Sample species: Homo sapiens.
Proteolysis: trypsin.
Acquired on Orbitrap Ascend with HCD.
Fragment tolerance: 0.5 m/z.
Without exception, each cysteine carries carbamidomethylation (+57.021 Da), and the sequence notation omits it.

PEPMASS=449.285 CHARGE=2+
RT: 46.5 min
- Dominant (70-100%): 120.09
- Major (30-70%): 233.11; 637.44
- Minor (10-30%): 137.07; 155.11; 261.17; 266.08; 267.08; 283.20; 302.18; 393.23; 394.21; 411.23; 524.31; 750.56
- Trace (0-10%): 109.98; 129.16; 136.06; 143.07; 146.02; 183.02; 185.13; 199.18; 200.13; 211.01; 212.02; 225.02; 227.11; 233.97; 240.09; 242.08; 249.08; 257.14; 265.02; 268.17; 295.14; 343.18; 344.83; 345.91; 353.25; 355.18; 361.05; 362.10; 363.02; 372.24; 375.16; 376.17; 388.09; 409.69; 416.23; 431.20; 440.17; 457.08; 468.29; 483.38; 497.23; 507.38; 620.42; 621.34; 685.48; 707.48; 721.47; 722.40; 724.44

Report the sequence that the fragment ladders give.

The precursor sits at m/z 449.285 with charge 2+, so the neutral mass is 896.555 Da.

Here is the y series, read from the C-terminus and starting from water plus a proton (19.018):
y? 155.11: +136.09 = a stretch that the mass alone does not identify
y? 283.20: +128.09 = K/Q
y? 411.23: +128.03 = K/Q
y? 524.31: +113.08 = L/I
y? 637.44: +113.13 = L/I
y? 750.56: +113.12 = L/I
Remainder from the last y ion to MH+: 147.00 = F

From these steps alone: FLLL(K/Q)(K/Q)<136.09>. L = Leu or Ile.

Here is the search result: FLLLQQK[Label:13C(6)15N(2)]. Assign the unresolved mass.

136.09 = K[Label:13C(6)15N(2)] (calculated 136.109)
Peptide mass: 896.557 Da (calculated).

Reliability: very strong, 99%
Labelled peaks: y(1)-H2O = 137.07 | y(1) = 155.11 | a(2) = 233.11 | b(2) = 261.17 | y(2)-NH3 = 266.08 | y(2) = 283.20 | y(3)-H2O = 393.23 | y(3)-NH3 = 394.21 | y(3) = 411.23 | y(4) = 524.31 | y(5)-NH3 = 620.42 | y(5) = 637.44 | y(6) = 750.56